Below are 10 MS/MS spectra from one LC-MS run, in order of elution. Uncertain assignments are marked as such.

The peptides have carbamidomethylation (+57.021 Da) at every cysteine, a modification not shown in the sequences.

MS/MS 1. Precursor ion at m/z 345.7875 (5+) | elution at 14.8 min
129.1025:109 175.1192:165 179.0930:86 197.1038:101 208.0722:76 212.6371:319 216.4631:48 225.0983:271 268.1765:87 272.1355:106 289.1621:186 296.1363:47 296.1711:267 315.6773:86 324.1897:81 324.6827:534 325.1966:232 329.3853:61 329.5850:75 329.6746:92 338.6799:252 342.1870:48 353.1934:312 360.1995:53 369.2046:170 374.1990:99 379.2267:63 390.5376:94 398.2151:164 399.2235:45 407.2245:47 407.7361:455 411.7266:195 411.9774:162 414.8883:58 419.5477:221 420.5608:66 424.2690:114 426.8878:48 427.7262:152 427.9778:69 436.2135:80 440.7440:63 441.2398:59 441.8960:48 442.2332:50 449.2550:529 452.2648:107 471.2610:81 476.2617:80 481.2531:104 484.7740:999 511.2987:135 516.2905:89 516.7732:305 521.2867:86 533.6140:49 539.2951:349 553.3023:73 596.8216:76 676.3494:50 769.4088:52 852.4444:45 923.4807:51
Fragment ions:
* 175.1192 = y1 +R
* 289.1621 = y2 +N
* 516.2905 = y5 +GGI
* 379.2267 = y7++ +GR[+28.0313]
* 407.7361 = y8++ +G
* 481.2531 = y9++ +M[+15.9949]
* 516.7732 = y10++ +A
* 390.5376 = y11+++ +H
* 419.5477 = y12+++ +S
* 441.8960 = b13+++
* 272.1355 = y2-NH3
* 399.2235 = y8-NH3++
* 449.2550 = y9-CH4SO++
* 484.7740 = y10-CH4SO++
* 296.1711 = b2-NH3
* 353.1934 = b3-NH3
* 452.2648 = b4-NH3
* 539.2951 = b5-NH3
* 676.3494 = b6-NH3
* 338.6799 = b6-NH3++
* 374.1990 = b7-NH3++
* 342.1870 = precursor-H2O^5
* 296.1363 = internal SHA
* 442.2332 = b13+++ M+1
Match: QR[+28.0313]GVSHAM[+15.9949]GGR[+28.0313]GGINR, 85%
PTMs: dimethylation on R2, oxidation on M8 and dimethylation on R11; Theoretical neutral mass: 1723.9013 Da; Precursor mass error: -0.1 ppm; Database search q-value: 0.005; Source protein: Nucleoprotein TPR (TPR, P12270); Organism: Homo sapiens

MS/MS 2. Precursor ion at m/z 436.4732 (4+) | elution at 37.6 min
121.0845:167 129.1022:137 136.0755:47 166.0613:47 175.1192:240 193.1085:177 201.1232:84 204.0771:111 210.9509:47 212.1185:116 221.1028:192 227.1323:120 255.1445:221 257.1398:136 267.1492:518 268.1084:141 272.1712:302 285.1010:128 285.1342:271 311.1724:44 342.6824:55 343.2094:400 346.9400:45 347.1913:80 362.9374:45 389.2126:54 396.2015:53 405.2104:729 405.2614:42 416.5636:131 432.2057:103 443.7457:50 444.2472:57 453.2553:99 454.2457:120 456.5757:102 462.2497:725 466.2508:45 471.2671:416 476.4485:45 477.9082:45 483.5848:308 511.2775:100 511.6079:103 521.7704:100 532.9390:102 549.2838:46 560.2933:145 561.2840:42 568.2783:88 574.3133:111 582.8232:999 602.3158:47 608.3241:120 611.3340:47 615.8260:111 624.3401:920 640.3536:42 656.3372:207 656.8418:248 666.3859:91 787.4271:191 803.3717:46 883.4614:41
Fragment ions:
* 175.1192 = y1 +R
* 272.1712 = y2 +P
* 343.2094 = y3 +A
* 471.2671 = y4 +Q
* 608.3241 = y5 +H
* 883.4614 = y7 +FQ
* 582.8232 = y9++ +PR[+28.0313]
* 656.3372 = y10++ +M[+15.9949]
* 483.5848 = y11+++ +H
* 362.9374 = y11++++
* 432.2057 = b3 +FFH
* 568.2783 = b8++
* 255.1445 = y2-NH3
* 453.2553 = y4-H2O
* 454.2457 = y4-NH3
* 574.3133 = y9-NH3++
* 624.3401 = y10-CH4SO++
* 267.1492 = a2
* 656.8418 = y10++ M+1
Match: FFHM[+15.9949]PR[+28.0313]FQHQAPR, 85%
PTMs: oxidation on M4 and dimethylation on R6; Theoretical neutral mass: 1741.8623 Da; Precursor mass error: +0.8 ppm; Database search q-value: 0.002; Source protein: pre-mRNA 3' end processing protein WDR33 (WDR33, Q9C0J8); Organism: Homo sapiens

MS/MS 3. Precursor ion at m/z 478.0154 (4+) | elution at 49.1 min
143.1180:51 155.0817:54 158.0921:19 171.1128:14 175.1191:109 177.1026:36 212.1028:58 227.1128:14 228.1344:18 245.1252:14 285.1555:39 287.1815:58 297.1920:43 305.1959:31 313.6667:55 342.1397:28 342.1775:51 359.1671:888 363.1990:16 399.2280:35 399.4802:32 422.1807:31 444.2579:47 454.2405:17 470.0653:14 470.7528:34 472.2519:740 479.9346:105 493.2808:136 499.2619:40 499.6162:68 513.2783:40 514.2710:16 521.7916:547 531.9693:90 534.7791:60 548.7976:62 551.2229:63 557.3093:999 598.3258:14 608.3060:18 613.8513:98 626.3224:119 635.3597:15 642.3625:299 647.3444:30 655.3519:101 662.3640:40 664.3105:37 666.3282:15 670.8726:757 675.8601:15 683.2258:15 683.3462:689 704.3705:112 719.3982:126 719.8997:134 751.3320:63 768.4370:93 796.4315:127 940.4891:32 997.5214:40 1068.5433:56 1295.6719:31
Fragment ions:
* 175.1191 = y1 +R
* 363.1990 = y3 +TS
* 647.3444 = y6 +GLN
* 704.3705 = y7 +G
* 493.2808 = y9++ +PR[+28.0313]
* 521.7916 = y10++ +G
* 557.3093 = y11++ +A
* 613.8513 = y12++ +L
* 642.3625 = y13++ +G
* 670.8726 = y14++ +G
* 719.3982 = y15++ +P
* 479.9346 = y15+++
* 359.1671 = b3 +RSD
* 472.2519 = b4 +L
* 285.1555 = b5++ +P
* 626.3224 = b6 +G
* 313.6667 = b6++
* 683.3462 = b7 +G
* 342.1775 = b7++
* 796.4315 = b8 +L
* 158.0921 = y1-NH3
* 245.1252 = y2-NH3
* 513.2783 = y10-NH3++
* 548.7976 = y11-NH3++
* 662.3640 = y14-NH3++
* 227.1128 = b2-NH3
* 342.1397 = b3-NH3
* 454.2405 = b4-H2O
* 444.2579 = a4
* 655.3519 = a7
* 768.4370 = a8
* 143.1180 = internal GL-CO
* 155.0817 = internal PG
* 171.1128 = internal GL
* 212.1028 = internal PGG
* 228.1344 = internal LN
* 719.8997 = y15++ M+1
Match: RSDLPGGLAGPR[+28.0313]GGLNTSR, 85%
PTMs: dimethylation on R12; Theoretical neutral mass: 1908.0290 Da; Precursor mass error: +1.9 ppm; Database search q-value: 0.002; Source protein: Myocyte-specific enhancer factor 2B (MEF2B, Q02080); Organism: Homo sapiens

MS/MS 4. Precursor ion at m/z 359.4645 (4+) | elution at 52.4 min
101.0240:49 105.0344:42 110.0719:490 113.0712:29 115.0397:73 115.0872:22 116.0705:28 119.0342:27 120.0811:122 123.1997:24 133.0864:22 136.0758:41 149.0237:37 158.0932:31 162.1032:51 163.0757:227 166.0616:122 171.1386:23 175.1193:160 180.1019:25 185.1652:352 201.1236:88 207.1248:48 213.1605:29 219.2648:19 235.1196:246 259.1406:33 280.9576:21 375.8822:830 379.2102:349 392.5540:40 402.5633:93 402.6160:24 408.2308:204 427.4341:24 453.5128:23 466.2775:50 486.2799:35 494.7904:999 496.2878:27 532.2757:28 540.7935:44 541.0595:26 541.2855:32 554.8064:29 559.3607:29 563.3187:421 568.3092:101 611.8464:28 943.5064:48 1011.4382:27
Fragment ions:
* 175.1193 = y1 +R
* 559.3607 = y5
* 466.2775 = y8++ +MGR[+28.0313]
* 494.7904 = y9++ +G
* 563.3187 = y10++ +H
* 375.8822 = y10+++
* 611.8464 = y11++ +P
* 408.2308 = y11+++
* 213.1605 = b2 +VL
* 158.0932 = y1-NH3
* 259.1406 = y2-NH3
* 554.8064 = y10-NH3++
* 486.2799 = b5-H2O
* 185.1652 = a2
* 207.1248 = internal PH-CO
* 235.1196 = internal PH
* 110.0719 = imm. H
Match: VLPHGMGR[+28.0313]GLLTR, 85%
PTMs: dimethylation on R8; Theoretical neutral mass: 1433.8289 Da; Precursor mass error: -0.0 ppm; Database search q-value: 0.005; Source protein: FAD-dependent oxidoreductase domain-containing protein 1 (FOXRED1, Q96CU9); Organism: Homo sapiens

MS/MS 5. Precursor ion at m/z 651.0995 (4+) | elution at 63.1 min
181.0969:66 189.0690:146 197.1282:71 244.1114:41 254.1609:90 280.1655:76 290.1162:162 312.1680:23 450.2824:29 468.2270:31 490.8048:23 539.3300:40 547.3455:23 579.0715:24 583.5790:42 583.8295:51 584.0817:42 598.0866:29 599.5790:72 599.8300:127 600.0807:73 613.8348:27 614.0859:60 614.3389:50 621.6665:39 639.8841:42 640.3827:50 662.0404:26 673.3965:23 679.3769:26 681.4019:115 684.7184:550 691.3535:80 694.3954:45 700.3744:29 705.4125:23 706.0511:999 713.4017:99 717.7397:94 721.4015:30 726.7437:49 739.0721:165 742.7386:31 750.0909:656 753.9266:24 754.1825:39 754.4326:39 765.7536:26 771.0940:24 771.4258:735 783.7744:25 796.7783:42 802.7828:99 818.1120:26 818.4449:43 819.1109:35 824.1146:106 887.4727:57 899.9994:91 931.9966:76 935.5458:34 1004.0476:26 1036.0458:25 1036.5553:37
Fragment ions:
* 539.3300 = y5
* 640.3827 = y6 +T
* 490.8048 = y9++ +GVR[+28.0313]
* 547.3455 = y10++ +I
* 639.8841 = y12++ +GQ
* 713.4017 = y13++ +M[+15.9949]
* 931.9966 = y17++
* 621.6665 = y17+++
* 706.0511 = y19+++ +PR
* 739.0721 = y20+++ +V
* 771.4258 = y21+++ +P
* 824.1146 = y23+++ +GT
* 189.0690 = b2 +MG
* 290.1162 = b3 +T
* 254.1609 = y2-H2O
* 312.1680 = y3-NH3
* 681.4019 = y13-CH4SO++
* 899.9994 = y17-CH4SO++
* 468.2270 = b5-H2O
* 197.1282 = internal PV
* 450.2824 = internal PVPR
* 691.3535 = internal PRPPQD
Match: MGTPVPRPPQDM[+15.9949]GQIGVR[+28.0313]TPLGPR, 85%
PTMs: oxidation on M12 and dimethylation on R18; Theoretical neutral mass: 2600.3679 Da; Precursor mass error: +0.4 ppm; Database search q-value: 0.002; Source protein: Splicing factor 3B subunit 2 (SF3B2, Q13435); Organism: Homo sapiens

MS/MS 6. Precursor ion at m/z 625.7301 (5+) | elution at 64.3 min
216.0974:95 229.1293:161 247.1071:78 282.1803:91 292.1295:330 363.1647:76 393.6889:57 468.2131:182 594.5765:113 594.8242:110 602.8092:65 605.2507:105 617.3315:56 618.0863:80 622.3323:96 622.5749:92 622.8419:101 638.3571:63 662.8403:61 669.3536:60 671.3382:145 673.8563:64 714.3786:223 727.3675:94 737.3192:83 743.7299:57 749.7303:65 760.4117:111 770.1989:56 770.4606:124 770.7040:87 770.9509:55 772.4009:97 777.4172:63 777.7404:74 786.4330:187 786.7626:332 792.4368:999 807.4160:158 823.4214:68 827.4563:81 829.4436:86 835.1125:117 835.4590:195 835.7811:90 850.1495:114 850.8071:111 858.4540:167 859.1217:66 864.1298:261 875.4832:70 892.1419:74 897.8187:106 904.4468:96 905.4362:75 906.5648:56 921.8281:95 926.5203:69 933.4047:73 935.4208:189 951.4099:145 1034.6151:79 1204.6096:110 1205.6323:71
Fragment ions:
* 875.4832 = y6
* 1204.6096 = y9 +SQN
* 602.8092 = y9++
* 671.3382 = y10++ +H
* 792.4368 = y19+++
* 835.1125 = y20+++ +Q
* 864.1298 = y21+++ +S
* 897.8187 = y22+++ +T
* 292.1295 = b3 +SGF
* 363.1647 = b4 +A
* 858.4540 = y6-NH3
* 662.8403 = y10-NH3++
* 622.3323 = precursor-NH3^5
Match: SGFAATSQPGPR[+28.0313]LPFIQHSQNPR[+28.0313]FYHK, 30%

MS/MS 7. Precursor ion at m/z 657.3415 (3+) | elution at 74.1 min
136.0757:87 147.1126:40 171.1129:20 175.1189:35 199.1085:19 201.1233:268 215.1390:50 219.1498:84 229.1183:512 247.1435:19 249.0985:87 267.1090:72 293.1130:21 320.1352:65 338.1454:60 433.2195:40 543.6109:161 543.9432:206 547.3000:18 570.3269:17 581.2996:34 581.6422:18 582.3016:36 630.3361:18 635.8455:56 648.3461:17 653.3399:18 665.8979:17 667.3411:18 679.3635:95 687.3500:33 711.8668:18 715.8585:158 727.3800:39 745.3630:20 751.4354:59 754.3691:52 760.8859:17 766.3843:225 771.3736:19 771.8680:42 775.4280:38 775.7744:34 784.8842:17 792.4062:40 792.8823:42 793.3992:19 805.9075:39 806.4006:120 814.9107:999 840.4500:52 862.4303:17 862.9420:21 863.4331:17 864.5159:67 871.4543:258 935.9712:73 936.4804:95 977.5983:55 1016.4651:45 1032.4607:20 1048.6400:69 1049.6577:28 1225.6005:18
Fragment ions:
* 175.1189 = y1 +R
* 679.3635 = y6
* 570.3269 = y9++ +YR[+28.0313]L
* 635.8455 = y10++ +M
* 715.8585 = y11++ +C
* 766.3843 = y12++ +T
* 814.9107 = y13++ +P
* 543.6109 = y13+++
* 871.4543 = y14++ +L
* 935.9712 = y15++ +E
* 229.1183 = b2 +VE
* 775.4280 = y7-NH3
* 805.9075 = y13-H2O++
* 806.4006 = y13-NH3++
* 862.9420 = y14-NH3++
* 792.4062 = b13-H2O++
* 201.1233 = a2
* 171.1129 = internal PT-CO
* 199.1085 = internal PT
* 136.0757 = imm. Y
* 543.9432 = y13+++ M+1
* 936.4804 = y15++ M+1
Match: VELPTCMYR[+28.0313]LPNVHGR, 85%
PTMs: dimethylation on R9; Theoretical neutral mass: 1969.0026 Da; Precursor mass error: +0.0 ppm; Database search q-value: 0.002; Source protein: Aminoacyl tRNA synthase complex-interacting multifunctional protein 2 (AIMP2, Q13155); Organism: Homo sapiens

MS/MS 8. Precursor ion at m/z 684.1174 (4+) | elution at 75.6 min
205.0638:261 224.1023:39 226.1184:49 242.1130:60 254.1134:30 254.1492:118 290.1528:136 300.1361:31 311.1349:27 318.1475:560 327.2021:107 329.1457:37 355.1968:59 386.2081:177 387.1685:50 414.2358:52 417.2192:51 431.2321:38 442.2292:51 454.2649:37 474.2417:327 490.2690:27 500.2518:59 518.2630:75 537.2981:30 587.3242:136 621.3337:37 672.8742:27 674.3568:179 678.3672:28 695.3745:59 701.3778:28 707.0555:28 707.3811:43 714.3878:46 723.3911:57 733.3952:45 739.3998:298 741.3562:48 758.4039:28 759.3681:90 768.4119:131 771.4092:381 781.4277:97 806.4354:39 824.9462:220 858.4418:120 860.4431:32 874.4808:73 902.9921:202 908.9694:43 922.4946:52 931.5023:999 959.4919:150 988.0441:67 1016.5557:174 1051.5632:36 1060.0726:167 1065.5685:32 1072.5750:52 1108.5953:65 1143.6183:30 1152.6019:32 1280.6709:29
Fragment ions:
* 417.2192 = y4
* 474.2417 = y5 +G
* 587.3242 = y6 +L
* 674.3568 = y7 +S
* 771.4092 = y8 +P
* 386.2081 = y8++
* 858.4418 = y9 +S
* 959.4919 = y10 +T
* 1072.5750 = y11 +L
* 1143.6183 = y12 +A
* 1280.6709 = y13 +H
* 781.4277 = y15++ +PR[+28.0313]
* 824.9462 = y16++ +S
* 874.4808 = y17++ +V
* 902.9921 = y18++ +G
* 931.5023 = y19++ +G
* 621.3337 = y19+++
* 988.0441 = y20++ +I
* 1016.5557 = y21++ +G
* 1060.0726 = y22++ +S
* 707.0555 = y22+++
* 1108.5953 = y23++ +P
* 739.3998 = y23+++
* 768.4119 = y24+++ +S
* 205.0638 = b2 +M[+15.9949]G
* 318.1475 = b3 +L
* 431.2321 = b4 +L
* 518.2630 = b5 +S
* 759.3681 = b8 +PSG
* 922.4946 = y19-H2O++
* 1051.5632 = y22-NH3++
* 254.1492 = b3-CH4SO
* 300.1361 = b3-H2O
* 454.2649 = b5-CH4SO
* 500.2518 = b5-H2O
* 695.3745 = b8-CH4SO
* 741.3562 = b8-H2O
* 290.1528 = a3
* 490.2690 = a5
* 224.1023 = internal PSG-H2O
* 242.1130 = internal PSG
* 327.2021 = internal IGGV
* 329.1457 = internal SPSG
* 355.1968 = internal PSGI
Match: M[+15.9949]GLLSPSGIGGVSPR[+28.0313]HALTSPSLGGQGR, 85%
PTMs: oxidation on M1 and dimethylation on R15; Theoretical neutral mass: 2732.4392 Da; Precursor mass error: +0.5 ppm; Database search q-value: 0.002; Source protein: Protein Smaug homolog 2 (SAMD4B, Q5PRF9); Organism: Homo sapiens

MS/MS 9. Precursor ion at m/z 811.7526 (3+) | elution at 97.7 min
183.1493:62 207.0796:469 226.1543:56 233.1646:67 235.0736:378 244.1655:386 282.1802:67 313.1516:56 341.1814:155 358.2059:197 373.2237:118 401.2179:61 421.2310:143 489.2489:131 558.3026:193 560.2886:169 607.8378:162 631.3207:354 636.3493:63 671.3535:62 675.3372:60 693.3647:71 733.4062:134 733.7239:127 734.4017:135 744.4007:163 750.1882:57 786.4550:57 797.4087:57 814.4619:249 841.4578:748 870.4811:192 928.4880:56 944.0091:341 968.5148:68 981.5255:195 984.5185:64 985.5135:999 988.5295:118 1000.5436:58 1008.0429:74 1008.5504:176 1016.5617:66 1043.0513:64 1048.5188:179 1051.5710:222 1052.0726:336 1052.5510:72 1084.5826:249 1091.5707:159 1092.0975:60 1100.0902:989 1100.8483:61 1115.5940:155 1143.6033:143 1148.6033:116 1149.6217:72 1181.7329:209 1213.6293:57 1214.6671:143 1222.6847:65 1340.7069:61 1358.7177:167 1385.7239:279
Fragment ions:
* 244.1655 = y2 +PK
* 358.2059 = y3 +N
* 489.2489 = y4 +M
* 560.2886 = y5 +A
* 631.3207 = y6 +A
* 744.4007 = y7 +L
* 841.4578 = y8 +P
* 421.2310 = y8++
* 928.4880 = y9 +S
* 985.5135 = y10 +G
* 1084.5826 = y11 +V
* 1385.7239 = y14 +PGF
* 693.3647 = y14++
* 870.4811 = y17++ +AR[+28.0313]V
* 944.0091 = y18++ +F
* 1008.0429 = y19++ +Q
* 1051.5710 = y20++ +S
* 1100.0902 = y21++ +P
* 733.7239 = y21+++
* 1143.6033 = y22++ +S
* 235.0736 = b2 +M[+15.9949]S
* 1048.5188 = b9
* 675.3372 = b12++ +PGF
* 226.1543 = y2-H2O
* 341.1814 = y3-NH3
* 1213.6293 = y12-H2O
* 1043.0513 = y20-NH3++
* 1091.5707 = y21-NH3++
* 984.5185 = b9-CH4SO
* 207.0796 = a2
* 282.1802 = internal PLA
* 313.1516 = internal PSQ
* 401.2179 = internal VPGF
* 1008.5504 = y19++ M+1
* 1052.0726 = y20++ M+1
Match: M[+15.9949]SPSQFAR[+28.0313]VPGFVGSPLAAMNPK, 85%
PTMs: oxidation on M1 and dimethylation on R8; Theoretical neutral mass: 2432.2345 Da; Precursor mass error: +0.6 ppm; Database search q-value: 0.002; Source protein: Protein PAT1 homolog 1 (PATL1, Q86TB9); Organism: Homo sapiens

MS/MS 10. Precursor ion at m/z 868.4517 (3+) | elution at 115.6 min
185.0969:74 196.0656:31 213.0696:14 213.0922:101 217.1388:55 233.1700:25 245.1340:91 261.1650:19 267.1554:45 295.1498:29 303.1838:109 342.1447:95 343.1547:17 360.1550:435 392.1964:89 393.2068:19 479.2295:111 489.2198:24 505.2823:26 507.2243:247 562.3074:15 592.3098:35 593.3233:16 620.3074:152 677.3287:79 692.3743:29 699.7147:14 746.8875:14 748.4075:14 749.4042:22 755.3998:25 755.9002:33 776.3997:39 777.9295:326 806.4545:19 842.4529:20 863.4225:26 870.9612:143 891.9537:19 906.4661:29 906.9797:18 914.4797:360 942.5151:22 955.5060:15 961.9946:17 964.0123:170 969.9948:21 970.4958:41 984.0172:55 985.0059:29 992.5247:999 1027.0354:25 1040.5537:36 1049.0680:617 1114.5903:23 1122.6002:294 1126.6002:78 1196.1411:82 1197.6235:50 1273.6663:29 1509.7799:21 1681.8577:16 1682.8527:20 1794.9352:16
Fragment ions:
* 692.3743 = y5
* 942.5151 = y7 +HL
* 1126.6002 = y9 +PS
* 1273.6663 = y10 +F
* 777.9295 = y12++ +PR[+28.0313]
* 842.4529 = y13++ +E
* 870.9612 = y14++ +G
* 914.4797 = y15++ +S
* 964.0123 = y16++ +V
* 992.5247 = y17++ +G
* 1049.0680 = y18++ +L
* 1122.6002 = y19++ +F
* 1196.1411 = y20++ +F
* 360.1550 = b3 +DPF
* 507.2243 = b4 +F
* 620.3074 = b5 +L
* 677.3287 = b6 +G
* 776.3997 = b7 +V
* 863.4225 = b8 +S
* 955.5060 = y16-NH3++
* 984.0172 = y17-NH3++
* 1040.5537 = y18-NH3++
* 342.1447 = b3-H2O
* 479.2295 = a4
* 592.3098 = a5
* 748.4075 = a7
* 392.1964 = internal PFF
* 505.2823 = internal PFFL
Match: DPFFLGVSGEPR[+28.0313]FPSHLFLEQR, 85%
PTMs: dimethylation on R12; Theoretical neutral mass: 2602.3332 Da; Precursor mass error: +0.0 ppm; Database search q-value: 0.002; Source protein: RNA-binding protein 33 (RBM33, Q96EV2); Organism: Homo sapiens

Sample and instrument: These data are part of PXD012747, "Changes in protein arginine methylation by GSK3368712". Organism: Homo sapiens. The study asks how inhibiting Type I protein arginine methyltransferases with GSK3368712 changes arginine methylation in cancer cell lines. Cells were treated with DMSO, GSK3368712, the PRMT5 inhibitor GSK3203591 or both for 4 days. Methylated peptides were enriched with antibodies against monomethyl, asymmetric dimethyl and symmetric dimethyl arginine. Enzyme used for proteolysis: trypsin. Precursors were fragmented using HCD.